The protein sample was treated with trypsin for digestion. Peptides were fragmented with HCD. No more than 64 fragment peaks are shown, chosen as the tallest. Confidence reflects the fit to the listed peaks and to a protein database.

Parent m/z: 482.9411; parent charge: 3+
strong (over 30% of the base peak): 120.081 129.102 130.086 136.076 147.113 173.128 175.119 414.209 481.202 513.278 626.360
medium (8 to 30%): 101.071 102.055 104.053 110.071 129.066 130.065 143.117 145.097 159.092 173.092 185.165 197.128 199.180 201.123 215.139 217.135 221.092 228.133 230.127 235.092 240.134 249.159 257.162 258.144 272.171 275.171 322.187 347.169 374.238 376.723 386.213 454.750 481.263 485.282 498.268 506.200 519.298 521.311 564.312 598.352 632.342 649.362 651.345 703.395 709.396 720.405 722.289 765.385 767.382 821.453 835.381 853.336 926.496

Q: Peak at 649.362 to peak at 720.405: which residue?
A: The observed gap, 71.043, agrees with the residue mass of alanine (A), 71.037.

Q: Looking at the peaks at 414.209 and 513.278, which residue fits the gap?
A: gap=99.069; residue=valine (V); residue mass=99.068

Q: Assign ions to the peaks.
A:
- y1, 147.113
- y2, 275.171
- y3, 374.238
- y4, 521.311
- y5, 649.362
- y6, 720.405
- y7, 821.453
- b4, 414.209
- b5, 513.278
- b6, 626.360
- b9, 926.496
- y1-H2O, 129.102
- y1-NH3, 130.086
- y2-H2O, 257.162
- y2-NH3, 258.144
- y5-NH3, 632.342
- b7-H2O, 709.396
- b9-H2O++, 454.750
- a4, 386.213
- a5, 485.282
- internal AQF, 347.169
- Imm-Q, 101.071
- Imm-E, 102.055
- Imm-F, 120.081

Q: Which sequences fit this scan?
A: RGAEVLTAQFVQK [99%]

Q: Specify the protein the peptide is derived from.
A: Protein TASOR 2 (TASOR2, Q5VWN6), residues 401 to 413.

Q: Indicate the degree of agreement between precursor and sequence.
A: A theoretical m/z of 482.9403 puts the error at +1.7 ppm.

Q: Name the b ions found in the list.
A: b4, b5, b6 and b9.